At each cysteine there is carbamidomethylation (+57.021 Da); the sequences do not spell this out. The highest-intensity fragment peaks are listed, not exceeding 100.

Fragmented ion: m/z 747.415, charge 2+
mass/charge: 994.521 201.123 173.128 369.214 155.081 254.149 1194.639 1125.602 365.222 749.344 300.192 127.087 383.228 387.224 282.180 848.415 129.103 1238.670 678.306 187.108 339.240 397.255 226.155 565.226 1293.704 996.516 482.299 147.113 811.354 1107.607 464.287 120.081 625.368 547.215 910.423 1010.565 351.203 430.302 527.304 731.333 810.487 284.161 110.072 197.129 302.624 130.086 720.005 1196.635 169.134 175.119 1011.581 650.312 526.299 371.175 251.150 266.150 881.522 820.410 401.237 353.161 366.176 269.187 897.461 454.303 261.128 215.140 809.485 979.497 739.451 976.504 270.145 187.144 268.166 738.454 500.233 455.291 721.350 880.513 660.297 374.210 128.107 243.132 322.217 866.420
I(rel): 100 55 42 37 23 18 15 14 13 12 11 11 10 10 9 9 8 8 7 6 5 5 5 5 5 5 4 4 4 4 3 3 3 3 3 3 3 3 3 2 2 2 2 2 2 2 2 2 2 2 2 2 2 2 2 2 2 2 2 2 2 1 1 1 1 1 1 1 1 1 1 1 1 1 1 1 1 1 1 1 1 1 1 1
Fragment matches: {"994.521": "y10", "201.123": "b2", "173.128": "a2", "369.214": "b4-18", "155.081": "int GP", "1194.639": "y12", "300.192": "b3", "127.087": "int GP-28", "387.224": "b4", "282.180": "b3-18", "129.103": "y1-18", "187.108": "int VS", "565.226": "int PN[-17.0265]GPSE", "1293.704": "y13", "482.299": "b5-18", "147.113": "y1", "1107.607": "y11", "430.302": "y4", "130.086": "y1-17", "897.461": "y9", "215.140": "int EL-28", "976.504": "y10-18", "243.132": "int EL"}
First choice: TVVSIPN[-17.0265]GPSELAVK
Confidence: likely
Competing matches: none found
Neutral mass: 1492.815 Da

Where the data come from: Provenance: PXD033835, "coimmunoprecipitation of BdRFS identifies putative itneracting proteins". Biological source: Brachypodium distachyon. Co-IP eluates run briefly on 12.5% SDS-PAGE, excised as single band, reduced, alkylated, in-gel trypsin digested; nanoLC on C18 PepMap 25 cm, 30 min gradient; Q Exactive HF-X top-15 DDA with HCD. Recorded for this sample: material: leaf; health: healthy; extract: co-immunoprecipitation eluate, in-gel trypsin digest. Proteolysis: trypsin. Processing: isotope clusters collapsed and converted to charge 1; other peaks left as measured.